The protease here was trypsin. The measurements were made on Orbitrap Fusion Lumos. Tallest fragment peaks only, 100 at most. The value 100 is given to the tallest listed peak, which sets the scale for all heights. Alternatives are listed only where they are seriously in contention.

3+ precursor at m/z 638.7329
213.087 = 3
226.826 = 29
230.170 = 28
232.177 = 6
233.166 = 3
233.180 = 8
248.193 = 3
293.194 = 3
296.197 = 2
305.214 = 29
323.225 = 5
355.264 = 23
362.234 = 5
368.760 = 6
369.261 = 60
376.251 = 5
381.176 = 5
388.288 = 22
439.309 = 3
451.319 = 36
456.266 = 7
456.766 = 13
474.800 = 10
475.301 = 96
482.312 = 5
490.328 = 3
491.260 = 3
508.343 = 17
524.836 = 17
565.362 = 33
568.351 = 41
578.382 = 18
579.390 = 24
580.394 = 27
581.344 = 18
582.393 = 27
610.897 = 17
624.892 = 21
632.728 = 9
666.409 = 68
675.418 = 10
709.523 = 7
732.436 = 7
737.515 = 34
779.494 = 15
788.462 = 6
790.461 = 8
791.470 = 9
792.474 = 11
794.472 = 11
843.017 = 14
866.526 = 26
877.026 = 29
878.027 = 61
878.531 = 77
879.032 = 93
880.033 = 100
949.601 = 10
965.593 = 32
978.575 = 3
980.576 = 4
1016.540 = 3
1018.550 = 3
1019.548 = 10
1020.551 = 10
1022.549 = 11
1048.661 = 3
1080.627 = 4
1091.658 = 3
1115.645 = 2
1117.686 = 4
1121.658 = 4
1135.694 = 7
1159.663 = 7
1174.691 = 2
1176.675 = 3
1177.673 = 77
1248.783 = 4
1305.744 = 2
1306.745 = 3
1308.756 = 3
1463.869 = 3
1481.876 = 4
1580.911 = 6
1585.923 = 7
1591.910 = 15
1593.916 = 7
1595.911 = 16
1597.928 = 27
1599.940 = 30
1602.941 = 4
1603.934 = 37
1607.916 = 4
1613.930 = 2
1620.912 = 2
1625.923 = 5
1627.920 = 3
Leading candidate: (tmtpro)-K(tmtpro)PDVSITNK(tmtpro)
Match confidence: 0.99
PTMs: a TMTpro tag on the N-terminus, a TMTpro tag on K1 and a TMTpro tag on K9
Molecular formula: C67[13C]21H151N15[15N]6O24
Theoretical neutral mass: 1913.1767 Da
Mass error: +0.1 ppm
Backbone bonds with an ion: 8 of 8
Neutral mass: 1913.177 Da
Residues whose order the peaks leave open: none
What each peak is: 475.30 [b3^2+], 1177.67 [y8], 666.41 [y3], 369.26 [b1^2+], 568.35 [b5^2+], 451.32 [y1], 737.52 [b1], 565.36 [y2], 965.59 [y6], 305.21 [tag ion], 866.53 [y5], 624.89 [b6^2+], 524.84 [b4^2+], 779.49 [y4], 949.60 [b3], 675.42 [b7^2+], 632.73 [prec-18^3+], 1135.69 [b5], 1159.66 [y8-18], 732.44 [b8^2+], 709.52 [a1], 1248.78 [b6], 1117.69 [b5-18], 1080.63 [y7], 1463.87 [b8], 1048.66 [b4]